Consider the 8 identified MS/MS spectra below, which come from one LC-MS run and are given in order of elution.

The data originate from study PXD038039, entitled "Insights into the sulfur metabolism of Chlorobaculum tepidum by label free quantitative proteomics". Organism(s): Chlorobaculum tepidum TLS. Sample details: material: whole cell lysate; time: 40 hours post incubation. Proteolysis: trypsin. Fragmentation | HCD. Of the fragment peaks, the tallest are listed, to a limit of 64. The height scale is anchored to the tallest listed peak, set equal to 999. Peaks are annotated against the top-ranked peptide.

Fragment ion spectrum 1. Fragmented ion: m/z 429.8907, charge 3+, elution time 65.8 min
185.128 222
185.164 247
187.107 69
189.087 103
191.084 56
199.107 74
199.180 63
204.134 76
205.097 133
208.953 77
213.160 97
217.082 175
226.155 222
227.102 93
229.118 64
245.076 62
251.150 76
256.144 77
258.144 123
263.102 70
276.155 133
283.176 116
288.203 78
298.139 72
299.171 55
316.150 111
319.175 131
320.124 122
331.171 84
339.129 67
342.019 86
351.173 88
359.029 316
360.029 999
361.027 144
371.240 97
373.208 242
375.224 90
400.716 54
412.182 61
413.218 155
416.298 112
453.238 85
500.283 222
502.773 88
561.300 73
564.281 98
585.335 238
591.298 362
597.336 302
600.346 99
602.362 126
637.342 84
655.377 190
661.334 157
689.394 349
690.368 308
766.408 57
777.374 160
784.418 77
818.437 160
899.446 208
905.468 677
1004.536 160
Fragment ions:
276.155,y2+ +EK
373.208,y3+ +P
187.107,y3++
655.377,y6+ +GPK
784.418,y7+ +E
899.446,y8+ +D
185.128,b2+ +AI
258.144,y2-H2O+
766.408,y7-H2O+
What it could be:
#1 AIGFDEGPKPEK - 0.90
Error: -0.3 ppm
Probable co-eluting peptide: VAIVSESGEIRK/3 at m/z 429.91, with y3+ 416.298, y5+ 602.362, y6+ 689.394, y7+ 818.437, y8+ 905.468, y9+ 1004.536

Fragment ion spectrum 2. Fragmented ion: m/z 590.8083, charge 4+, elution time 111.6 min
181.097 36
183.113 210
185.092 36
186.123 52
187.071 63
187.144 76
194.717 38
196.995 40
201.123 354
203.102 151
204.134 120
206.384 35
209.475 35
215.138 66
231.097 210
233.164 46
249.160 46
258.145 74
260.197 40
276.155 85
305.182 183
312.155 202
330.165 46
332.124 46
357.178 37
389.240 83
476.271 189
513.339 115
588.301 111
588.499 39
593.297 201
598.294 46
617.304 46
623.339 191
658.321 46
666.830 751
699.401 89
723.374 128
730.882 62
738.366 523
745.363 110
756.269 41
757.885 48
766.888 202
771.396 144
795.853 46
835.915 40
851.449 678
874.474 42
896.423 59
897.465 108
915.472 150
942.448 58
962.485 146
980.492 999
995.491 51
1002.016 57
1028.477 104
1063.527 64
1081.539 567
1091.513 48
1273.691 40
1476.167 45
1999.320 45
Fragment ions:
204.134,y2+ +GK
305.182,y3+ +T
588.301,y6+ +PAD
942.448,y9+ +PEQ
593.297,y11++ +SR
666.830,y12++ +F
723.374,y13++ +I
766.888,y14++ +S
513.339,b5+
699.401,b7+ +GE
915.472,b9+ +ES
186.123,y2-H2O+
658.321,y12-NH3++
757.885,y14-H2O++
897.465,b9-H2O+
962.485,b18-NH3++
357.178,internal GLGE
What it could be:
#1 KTLGLGEESIFSRPEQPADTGK - 0.90
Error: +0.9 ppm
Probable co-eluting peptide: VTELDFSLEK/2 at m/z 590.81, with b2+ 201.123, y2+ 276.155, b3+ 330.165, y3+ 389.240, y4+ 476.271, y5+ 623.339, y6+ 738.366, y7+ 851.449, y8+ 980.492, y9+ 1081.539

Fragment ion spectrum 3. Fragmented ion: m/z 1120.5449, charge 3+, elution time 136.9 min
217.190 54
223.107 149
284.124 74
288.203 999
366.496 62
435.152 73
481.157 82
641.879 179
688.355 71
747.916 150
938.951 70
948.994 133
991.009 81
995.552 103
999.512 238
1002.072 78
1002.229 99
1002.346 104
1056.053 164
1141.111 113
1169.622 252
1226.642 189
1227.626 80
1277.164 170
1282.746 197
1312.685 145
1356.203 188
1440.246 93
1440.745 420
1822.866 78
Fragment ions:
288.203,y2+ +LR
1282.746,y11+
641.879,y11++
747.916,y13++ +PD
948.994,y18++
999.512,y19++ +T
1056.053,y20++ +I
1141.111,y22++ +GL
1169.622,y23++ +G
1226.642,y24++ +N
1277.164,y25++ +T
1312.685,y26++ +A
1356.203,y27++ +S
1440.246,y29++ +PA
481.157,b4+
991.009,y19-NH3++
223.107,a2+
284.124,internal DPA
What it could be:
#1 YSDDPASATNGGLITSGSGNPDLEVATLRPDLR - 0.90
Error: -4.4 ppm

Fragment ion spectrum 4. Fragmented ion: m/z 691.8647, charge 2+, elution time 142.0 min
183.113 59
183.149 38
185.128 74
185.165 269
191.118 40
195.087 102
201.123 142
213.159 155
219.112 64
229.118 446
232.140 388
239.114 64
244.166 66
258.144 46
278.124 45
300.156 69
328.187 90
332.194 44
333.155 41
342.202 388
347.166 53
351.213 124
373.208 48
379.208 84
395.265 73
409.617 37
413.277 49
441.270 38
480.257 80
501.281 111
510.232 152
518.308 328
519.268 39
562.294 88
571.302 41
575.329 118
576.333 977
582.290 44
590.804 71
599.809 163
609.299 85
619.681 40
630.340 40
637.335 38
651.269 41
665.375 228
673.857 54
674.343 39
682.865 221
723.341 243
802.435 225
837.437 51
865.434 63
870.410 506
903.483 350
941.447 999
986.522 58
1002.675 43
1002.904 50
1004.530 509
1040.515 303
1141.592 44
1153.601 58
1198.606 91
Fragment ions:
232.140,y2+ +GR
347.166,y3+ +D
510.232,y4+ +Y
609.299,y5+ +V
723.341,y6+ +N
870.410,y7+ +F
941.447,y8+ +A
1040.515,y9+ +V
1153.601,y10+ +L
229.118,b2+ +LD
342.202,b3+ +L
441.270,b4+ +V
201.123,a2+
413.277,a4+
328.187,internal DLV
333.155,internal AFN
What it could be:
#1 LDLVAFNVYDGR at M+1 - 0.90

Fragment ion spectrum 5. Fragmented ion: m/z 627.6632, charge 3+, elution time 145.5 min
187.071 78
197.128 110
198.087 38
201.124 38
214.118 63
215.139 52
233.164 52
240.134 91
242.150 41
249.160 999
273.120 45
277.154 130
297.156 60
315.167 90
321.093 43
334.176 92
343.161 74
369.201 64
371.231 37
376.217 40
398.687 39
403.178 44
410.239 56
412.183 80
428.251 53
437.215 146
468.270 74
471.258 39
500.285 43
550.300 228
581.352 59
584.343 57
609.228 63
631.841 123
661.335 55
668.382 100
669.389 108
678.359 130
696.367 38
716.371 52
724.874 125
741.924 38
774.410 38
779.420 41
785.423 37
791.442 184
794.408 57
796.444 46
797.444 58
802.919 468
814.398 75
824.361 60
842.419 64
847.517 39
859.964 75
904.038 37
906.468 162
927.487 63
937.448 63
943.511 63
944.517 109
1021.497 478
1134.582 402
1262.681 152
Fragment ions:
437.215,y3+ +FDR
550.300,y4+ +L
678.359,y5+ +Q
791.442,y6+ +L
906.468,y7+ +D
1021.497,y8+ +D
1134.582,y9+ +I
1262.681,y10+ +K
631.841,y10++
696.367,y11++ +E
724.874,y12++ +G
774.410,y13++ +V
802.919,y14++ +G
277.154,b2+ +YI
334.176,b3+ +G
273.120,y2-NH3+
661.335,y5-NH3+
794.408,y14-NH3++
249.160,a2+
187.071,internal GE
214.118,internal GVG
242.150,internal LQ
297.156,internal GEK-H2O
315.167,internal GEK
343.161,internal GVGE
371.231,internal EKI
428.251,internal GEKI
What it could be:
#1 YIGVGEKIDDLQLFDR - 0.99
Error: -0.1 ppm

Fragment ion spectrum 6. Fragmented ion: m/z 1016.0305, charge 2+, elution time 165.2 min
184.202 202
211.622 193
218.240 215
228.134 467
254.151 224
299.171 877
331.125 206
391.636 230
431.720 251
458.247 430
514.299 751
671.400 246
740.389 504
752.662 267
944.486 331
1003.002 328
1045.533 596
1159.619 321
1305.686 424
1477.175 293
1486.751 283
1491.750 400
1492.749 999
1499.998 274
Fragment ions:
514.299,y4+
740.389,y6+ +PE
944.486,y8+ +GF
1045.533,y9+ +T
1305.686,y11+ +FL
1491.750,y13+ +GE
228.134,b2+ +LN
299.171,b3+ +A
What it could be:
#1 LNALQGEFLTGFPEPELR - 0.90
Error: -0.4 ppm

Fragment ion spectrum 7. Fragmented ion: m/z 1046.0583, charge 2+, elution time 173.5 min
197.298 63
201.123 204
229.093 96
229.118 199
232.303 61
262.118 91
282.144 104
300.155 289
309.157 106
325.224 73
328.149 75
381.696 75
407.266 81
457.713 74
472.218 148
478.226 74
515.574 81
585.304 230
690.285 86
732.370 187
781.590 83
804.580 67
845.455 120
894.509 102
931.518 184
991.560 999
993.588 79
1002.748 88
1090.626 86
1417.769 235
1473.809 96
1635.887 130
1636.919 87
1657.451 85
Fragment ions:
407.266,y3+ +FLK
894.509,y7+
991.560,y8+ +P
1090.626,y9+ +V
1417.769,y12+ +PTE
229.118,b2+ +EV
300.155,b3+ +A
282.144,b3-H2O+
201.123,a2+
262.118,internal FN
309.157,internal PPN
328.149,internal PTE
472.218,internal PPNY
585.304,internal PPNYL
732.370,internal PPNYLF
What it could be:
#1 EVAIFNPTEVPPNYLFLK - 0.90
Error: -3.2 ppm

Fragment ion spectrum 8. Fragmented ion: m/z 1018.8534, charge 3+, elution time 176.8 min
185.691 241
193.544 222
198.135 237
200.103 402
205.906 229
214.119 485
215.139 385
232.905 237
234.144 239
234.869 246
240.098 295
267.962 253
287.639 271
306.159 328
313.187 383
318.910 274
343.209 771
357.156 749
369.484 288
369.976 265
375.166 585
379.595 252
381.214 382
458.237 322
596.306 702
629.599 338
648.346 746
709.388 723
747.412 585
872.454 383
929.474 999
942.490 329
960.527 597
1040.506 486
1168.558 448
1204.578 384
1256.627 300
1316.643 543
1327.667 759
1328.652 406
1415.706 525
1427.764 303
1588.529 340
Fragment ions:
234.144,y2+ +SK
381.214,y3+ +F
596.306,y5+ +NT
709.388,y6+ +L
872.454,y7+ +Y
929.474,y8+ +G
1256.627,y11+ +AQQ
1327.667,y12+ +A
375.166,b3+ +TSW
1316.643,b11+
1415.706,b12+ +V
1040.506,y9-NH3+
1168.558,y10-NH3+
357.156,b3-H2O+
200.103,internal AQ
214.119,internal VN
313.187,internal VVN
648.346,internal PVSHNL
What it could be:
#1 TSWFFPVSHNLVVNVAAQQGYLNTFSK - 0.90
Error: -0.5 ppm